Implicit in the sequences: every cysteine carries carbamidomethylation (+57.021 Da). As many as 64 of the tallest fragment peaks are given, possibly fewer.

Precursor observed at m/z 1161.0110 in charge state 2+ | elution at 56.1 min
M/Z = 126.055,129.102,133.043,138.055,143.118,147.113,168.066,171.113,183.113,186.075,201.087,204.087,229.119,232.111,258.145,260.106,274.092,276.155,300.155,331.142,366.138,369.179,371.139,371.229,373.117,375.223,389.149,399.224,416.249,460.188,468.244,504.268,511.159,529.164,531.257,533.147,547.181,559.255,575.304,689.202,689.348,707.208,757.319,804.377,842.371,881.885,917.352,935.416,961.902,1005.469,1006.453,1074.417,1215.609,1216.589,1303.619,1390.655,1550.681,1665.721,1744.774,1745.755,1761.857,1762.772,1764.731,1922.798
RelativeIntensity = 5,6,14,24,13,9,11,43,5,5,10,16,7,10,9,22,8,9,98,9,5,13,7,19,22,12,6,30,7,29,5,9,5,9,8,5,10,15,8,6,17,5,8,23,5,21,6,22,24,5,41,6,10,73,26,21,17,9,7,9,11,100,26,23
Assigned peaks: y16 at 1762.77 | b3 at 300.16 | y11 at 1216.59 | b2 at 171.11 | y9 at 1006.45 | b4 at 399.22 | internal AEVC at 460.19 | y12 at 1303.62 | y17²⁺ at 961.90 | y17 at 1922.80 | y7 at 804.38 | internal CPD at 373.12 | y8 at 935.42 | internal VC at 260.11 | y13 at 1390.66 | y16²⁺ at 881.89 | a4 at 371.23 | y6 at 689.35 | y14 at 1550.68 | b5 at 559.26 | imm(C(cam)) at 133.04 | a2 at 143.12 | y3 at 375.22 | internal PDCSS at 547.18 | internal VC-CO at 232.11 | internal AE at 201.09 | y2 at 276.16 | y15 at 1665.72 | y2-H2O at 258.15 | y4 at 504.27 | y1 at 147.11 | y5 at 575.30 | a5 at 531.26 | internal EV at 229.12 | internal EVC-H2O at 371.14 | internal EVC at 389.15 | y1-H2O at 129.10 | internal CPDC at 533.15
Best hit: VAEVCPDCSSPIAMDNAEVQ(deam)K, probability 0.99
Modified residues: deamidation on Q20 | Calculated mass: 2320.0021 Da | Precursor mass error: +2.3 ppm | Intensity explained: 78% | Cleavages seen: 18 of 20 | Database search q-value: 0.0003 | From protein: Cystatin fetuin-B-type domain-containing protein (A0A8P4G3X5) | Precursor neutral mass: 2320.007 Da

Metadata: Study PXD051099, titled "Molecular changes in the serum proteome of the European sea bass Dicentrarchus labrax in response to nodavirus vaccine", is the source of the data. The sample material stems from Dicentrarchus labrax. Sample conditions: material: blood serum. Digest: trypsin. Acquisition was done on Orbitrap Exploris 480.